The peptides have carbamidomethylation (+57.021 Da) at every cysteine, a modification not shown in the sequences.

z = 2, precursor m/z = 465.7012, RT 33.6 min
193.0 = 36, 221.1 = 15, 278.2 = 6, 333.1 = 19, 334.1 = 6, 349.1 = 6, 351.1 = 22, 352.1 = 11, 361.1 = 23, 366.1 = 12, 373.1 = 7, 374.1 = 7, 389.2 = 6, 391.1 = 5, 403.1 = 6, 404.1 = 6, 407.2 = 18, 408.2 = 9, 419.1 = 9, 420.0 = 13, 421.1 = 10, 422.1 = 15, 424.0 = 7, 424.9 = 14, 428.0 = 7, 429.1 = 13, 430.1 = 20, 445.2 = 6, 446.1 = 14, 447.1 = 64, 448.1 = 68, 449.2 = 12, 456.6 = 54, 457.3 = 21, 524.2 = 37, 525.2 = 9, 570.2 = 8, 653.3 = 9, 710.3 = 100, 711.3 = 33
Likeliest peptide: GYGEYGER - 0.98
PTMs: none
Molecular formula: C40H55N11O15
Calculated monoisotopic mass: 929.3879 Da
Mass error: -0.1 ppm
Organism: Borreliella burgdorferi
Peak identities: 361.1 y3; 524.2 y4; 653.3 y5; 710.3 y6; 221.1 b2; 278.2 b3; 407.2 b4; 570.2 b5; 389.2 b4-H2O; 193.0 a2; 456.6 prec-H2O++; 525.2 y4 isotope; 711.3 y6 isotope

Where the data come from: Sample from Borreliella burgdorferi. Sample conditions: run type: fraction series; strain: B31-5A4; material: cell lysate; medium: BSK-II medium; extract: glycerol gradient 10-40% fraction; fraction: fraction 3. The digest was prepared with trypsin. The spectra come from LTQ Orbitrap Velos, and fragmentation was by CID. Fragments were measured at unit resolution, so match them within 0.5 m/z.